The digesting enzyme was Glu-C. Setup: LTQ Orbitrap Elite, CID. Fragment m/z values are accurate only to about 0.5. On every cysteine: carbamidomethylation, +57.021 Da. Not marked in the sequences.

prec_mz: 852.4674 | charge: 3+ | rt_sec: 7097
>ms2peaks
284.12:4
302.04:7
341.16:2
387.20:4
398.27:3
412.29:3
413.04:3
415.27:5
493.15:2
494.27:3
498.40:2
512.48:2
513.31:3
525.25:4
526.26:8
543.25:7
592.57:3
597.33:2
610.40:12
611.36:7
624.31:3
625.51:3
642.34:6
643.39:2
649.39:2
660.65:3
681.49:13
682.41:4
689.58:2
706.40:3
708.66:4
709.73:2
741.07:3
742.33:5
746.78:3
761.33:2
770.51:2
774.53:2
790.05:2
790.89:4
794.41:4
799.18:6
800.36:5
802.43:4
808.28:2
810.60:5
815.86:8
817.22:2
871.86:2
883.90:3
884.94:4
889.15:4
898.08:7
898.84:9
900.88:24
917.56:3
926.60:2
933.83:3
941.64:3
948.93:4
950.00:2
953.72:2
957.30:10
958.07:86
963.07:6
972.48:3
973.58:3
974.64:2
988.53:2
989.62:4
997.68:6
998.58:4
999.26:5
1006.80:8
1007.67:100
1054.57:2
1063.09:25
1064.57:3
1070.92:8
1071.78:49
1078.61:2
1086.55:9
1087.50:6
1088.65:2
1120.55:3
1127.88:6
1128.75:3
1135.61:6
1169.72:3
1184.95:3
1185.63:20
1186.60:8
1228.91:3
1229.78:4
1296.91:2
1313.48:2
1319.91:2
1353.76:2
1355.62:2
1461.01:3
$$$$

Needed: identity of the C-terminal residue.
E, glutamate.

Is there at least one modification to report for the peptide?
No reportable modification.

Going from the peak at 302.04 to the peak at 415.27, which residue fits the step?
The step is 113.23; leucine or isoleucine (L/I) has residue mass 113.08 and matches it.

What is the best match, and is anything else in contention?
VSDLQVNGLFYAIGHIPATKLVAE [0.99]

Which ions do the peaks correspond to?
1063.09: b20^2+, 900.88: y17^2+, 1185.63: y22^2+, 957.30: y18^2+, 1070.92: y20^2+, 1006.80: y19^2+, 815.86: y15^2+, 302.04: b3, 543.25: b5, 1135.61: y11, 415.27: b4, 525.25: b5-H2O, 284.12: b3-H2O, 941.64: y9, 926.60: b9, 1078.61: y10

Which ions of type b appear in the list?
b3, b4, b5, b9 and b20.

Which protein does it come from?
Thioredoxin reductase (trr1, Q92375), residues 236 to 259.

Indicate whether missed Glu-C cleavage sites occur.
Missed cleavages: none.

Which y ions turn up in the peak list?
y9, y10, y11, y15, y17, y18, y19, y20 and y22.